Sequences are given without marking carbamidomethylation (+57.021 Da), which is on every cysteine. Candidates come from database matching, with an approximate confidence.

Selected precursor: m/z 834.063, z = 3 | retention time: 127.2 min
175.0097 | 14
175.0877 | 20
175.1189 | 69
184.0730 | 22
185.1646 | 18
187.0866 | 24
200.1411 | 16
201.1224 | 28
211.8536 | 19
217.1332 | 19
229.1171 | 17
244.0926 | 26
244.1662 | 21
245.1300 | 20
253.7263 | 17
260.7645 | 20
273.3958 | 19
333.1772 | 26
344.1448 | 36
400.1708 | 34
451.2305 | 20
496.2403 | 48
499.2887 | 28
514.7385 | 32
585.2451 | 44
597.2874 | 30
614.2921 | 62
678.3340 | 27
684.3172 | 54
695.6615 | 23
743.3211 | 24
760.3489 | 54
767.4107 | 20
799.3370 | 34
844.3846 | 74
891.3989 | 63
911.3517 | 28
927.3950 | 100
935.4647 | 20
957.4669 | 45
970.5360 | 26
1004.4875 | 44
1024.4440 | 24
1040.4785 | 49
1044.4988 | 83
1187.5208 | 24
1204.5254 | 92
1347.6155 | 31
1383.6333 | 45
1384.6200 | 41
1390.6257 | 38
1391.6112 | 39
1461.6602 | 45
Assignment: HISSCVDQILDDLLMYTYADK (confident, 99%)
Explained intensity: 38%
Bond coverage: 13 of 20
Neutral mass: 2499.167 Da
Annotated peaks: 333.1772 y3, 344.1448 int. LDD, 400.1708 b7²⁺, 496.2403 y4, 585.2451 b5, 597.2874 y5, 684.3172 b6, 743.3211 y6-NH3, 760.3489 y6, 799.3370 b7, 891.3989 y7, 927.3950 b8, 1004.4875 y8, 1040.4785 b9, 1347.6155 y11, 1383.6333 b12

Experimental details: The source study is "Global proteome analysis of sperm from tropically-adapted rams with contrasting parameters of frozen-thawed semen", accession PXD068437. Sample: Ovis aries. Washed sperm lysed in urea buffer, acetone-precipitated, reduced with DTT, alkylated with iodoacetamide, trypsin digested, C18 desalted; nano-UHPLC C18 with 170 min gradient, Q Exactive Plus, positive-mode DDA top-20 HCD, technical duplicates. Experimental condition: strain: hair sheep. Protease: trypsin. The peptides were measured on Q Exactive Plus.